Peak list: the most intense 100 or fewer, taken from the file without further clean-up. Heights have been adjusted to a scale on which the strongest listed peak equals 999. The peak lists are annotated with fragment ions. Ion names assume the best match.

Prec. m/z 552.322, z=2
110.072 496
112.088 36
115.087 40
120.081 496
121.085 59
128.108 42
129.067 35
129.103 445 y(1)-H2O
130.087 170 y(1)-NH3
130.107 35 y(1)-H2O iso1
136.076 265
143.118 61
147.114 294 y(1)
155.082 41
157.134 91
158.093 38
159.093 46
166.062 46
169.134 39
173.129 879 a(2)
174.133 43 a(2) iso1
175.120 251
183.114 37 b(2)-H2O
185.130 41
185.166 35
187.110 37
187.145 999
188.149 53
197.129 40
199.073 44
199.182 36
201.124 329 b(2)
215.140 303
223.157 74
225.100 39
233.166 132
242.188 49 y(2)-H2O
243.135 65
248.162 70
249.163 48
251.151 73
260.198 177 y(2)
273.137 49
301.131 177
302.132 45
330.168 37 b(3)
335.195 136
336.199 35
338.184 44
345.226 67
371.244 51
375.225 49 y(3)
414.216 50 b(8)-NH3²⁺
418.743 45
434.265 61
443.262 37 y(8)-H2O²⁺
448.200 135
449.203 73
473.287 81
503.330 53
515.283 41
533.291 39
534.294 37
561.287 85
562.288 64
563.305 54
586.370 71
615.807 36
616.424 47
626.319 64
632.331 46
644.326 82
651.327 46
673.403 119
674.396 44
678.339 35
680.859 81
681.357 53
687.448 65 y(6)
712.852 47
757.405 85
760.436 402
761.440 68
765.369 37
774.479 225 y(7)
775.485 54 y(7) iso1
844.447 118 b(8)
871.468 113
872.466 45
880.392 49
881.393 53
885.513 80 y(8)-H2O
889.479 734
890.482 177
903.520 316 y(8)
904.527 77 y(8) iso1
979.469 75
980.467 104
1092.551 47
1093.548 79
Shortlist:
* SLESALKDLK (99%)
Share of listed intensity explained: 30% | Bond coverage: 6 of 9 | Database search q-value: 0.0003 | Protein match: Actin-related protein 2/3 complex subunit 1B (ARPC1B, O15143) | Order not shown by the fragments: S1-L2, A5-K7

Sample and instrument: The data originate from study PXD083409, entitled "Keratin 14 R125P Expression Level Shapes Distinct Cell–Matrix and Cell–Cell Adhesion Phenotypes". Species: Homo sapiens. Cleavage enzyme: trypsin. The instrument in this experiment was Q Exactive HF.